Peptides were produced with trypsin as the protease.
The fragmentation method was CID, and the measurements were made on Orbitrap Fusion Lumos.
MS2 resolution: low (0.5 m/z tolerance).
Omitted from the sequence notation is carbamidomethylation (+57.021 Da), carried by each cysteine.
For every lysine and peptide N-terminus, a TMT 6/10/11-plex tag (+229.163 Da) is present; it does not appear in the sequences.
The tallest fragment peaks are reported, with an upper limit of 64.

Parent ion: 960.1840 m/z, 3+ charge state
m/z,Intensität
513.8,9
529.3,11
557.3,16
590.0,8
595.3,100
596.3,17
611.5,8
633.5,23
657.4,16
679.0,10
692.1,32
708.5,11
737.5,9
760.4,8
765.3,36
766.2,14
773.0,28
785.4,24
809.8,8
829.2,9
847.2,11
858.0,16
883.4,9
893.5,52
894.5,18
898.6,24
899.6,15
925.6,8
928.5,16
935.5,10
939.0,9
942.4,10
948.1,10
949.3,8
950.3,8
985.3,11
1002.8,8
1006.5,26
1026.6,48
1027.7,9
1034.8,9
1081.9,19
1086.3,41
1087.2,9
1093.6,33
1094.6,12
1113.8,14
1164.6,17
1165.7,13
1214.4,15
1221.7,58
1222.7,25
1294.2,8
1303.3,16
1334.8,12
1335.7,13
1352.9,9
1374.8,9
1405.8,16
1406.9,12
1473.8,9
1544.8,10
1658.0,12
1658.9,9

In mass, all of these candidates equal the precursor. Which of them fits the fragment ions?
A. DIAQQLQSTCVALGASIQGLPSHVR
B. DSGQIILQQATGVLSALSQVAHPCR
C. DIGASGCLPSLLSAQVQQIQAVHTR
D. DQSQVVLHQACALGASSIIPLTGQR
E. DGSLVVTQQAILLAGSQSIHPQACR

A, peptide DIAQQLQSTCVALGASIQGLPSHVR. The matched b and y ions number 25 for A, 1 for B, 3 for C, 5 for D and 2 for E.

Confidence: firm
Peak labels:
y5	595.3
y12	1221.7
y8 or b15++	893.5
b7	1026.6
b19++	1086.3
y7	765.3
y10	1093.6
b12++	773.0
y9	1006.5
y12 isotope	1222.7
b5	785.4
y5 isotope	596.3
y11	1164.6
b14++	858.0
y14	1405.8
b4	657.4
b23++	1303.3
y7 isotope	766.2
y11 isotope	1165.7
y13 isotope	1335.7
y13	1334.8
b13	1658.0
y10 isotope	1094.6
y14 isotope	1406.9
y6	708.5
b3	529.3
b12	1544.8
b24++	1352.9
b11	1473.8
b13 isotope	1658.9
b7 isotope	1027.7
y17++	883.4
b10	1374.8
y12++	611.5
b23-H2O++	1294.2